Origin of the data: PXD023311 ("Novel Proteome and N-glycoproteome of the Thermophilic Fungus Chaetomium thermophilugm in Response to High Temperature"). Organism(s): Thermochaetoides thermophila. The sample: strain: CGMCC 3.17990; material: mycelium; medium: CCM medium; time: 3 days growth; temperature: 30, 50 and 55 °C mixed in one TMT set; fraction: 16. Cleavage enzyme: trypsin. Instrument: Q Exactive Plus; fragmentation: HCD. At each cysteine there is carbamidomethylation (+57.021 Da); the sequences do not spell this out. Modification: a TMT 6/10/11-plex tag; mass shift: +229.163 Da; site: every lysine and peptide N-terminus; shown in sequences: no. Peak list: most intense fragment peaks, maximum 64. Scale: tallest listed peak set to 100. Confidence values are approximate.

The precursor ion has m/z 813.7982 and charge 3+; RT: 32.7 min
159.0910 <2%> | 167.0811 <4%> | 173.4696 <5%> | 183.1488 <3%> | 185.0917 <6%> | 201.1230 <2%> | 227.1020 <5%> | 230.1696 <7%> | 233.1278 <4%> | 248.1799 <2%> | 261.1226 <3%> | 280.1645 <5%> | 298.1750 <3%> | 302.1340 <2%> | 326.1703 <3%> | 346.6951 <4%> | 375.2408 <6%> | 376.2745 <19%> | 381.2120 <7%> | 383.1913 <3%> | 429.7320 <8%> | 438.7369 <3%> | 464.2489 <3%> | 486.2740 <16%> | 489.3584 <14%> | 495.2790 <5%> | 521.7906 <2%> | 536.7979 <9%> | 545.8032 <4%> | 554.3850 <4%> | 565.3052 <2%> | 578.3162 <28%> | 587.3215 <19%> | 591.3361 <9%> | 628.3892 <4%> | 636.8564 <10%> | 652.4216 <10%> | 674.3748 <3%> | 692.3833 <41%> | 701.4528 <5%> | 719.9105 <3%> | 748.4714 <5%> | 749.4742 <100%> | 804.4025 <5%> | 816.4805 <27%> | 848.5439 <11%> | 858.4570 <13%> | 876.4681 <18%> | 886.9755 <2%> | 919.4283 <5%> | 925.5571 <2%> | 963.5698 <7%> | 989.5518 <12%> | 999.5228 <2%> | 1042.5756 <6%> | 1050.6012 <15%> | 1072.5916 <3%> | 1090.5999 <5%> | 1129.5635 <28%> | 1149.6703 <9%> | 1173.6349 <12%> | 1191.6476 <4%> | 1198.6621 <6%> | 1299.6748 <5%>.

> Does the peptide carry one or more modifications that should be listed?
Yes, this peptide has oxidation on M1.

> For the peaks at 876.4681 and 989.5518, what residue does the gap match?
Taking the difference yields 113.0837, in agreement with leucine or isoleucine (L/I), residue mass 113.0841.

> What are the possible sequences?
M[Oxidation]TITPSLTTVVSDVPYLK
Reliability: 0.99

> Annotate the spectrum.
internal PS-H2O: 167.0811
internal PS: 185.0917
internal SL: 201.1230
whole tag: 230.1696
internal PY-CO: 233.1278
internal PY: 261.1226
internal PSL-H2O: 280.1645
internal PSL: 298.1750
internal VSD: 302.1340
y4++: 375.2408
y1: 376.2745
y2: 489.3584
b3: 591.3361
b4-CH4SO: 628.3892
y3: 652.4216
b4-H2O: 674.3748
b4: 692.3833
y4: 749.4742
y5: 848.5439
b6-H2O: 858.4570
b6: 876.4681
b7-CH4SO: 925.5571
y6: 963.5698
b7: 989.5518
y7: 1050.6012
b8-H2O: 1072.5916
b8: 1090.5999
y8: 1149.6703
b9-H2O: 1173.6349
b9: 1191.6476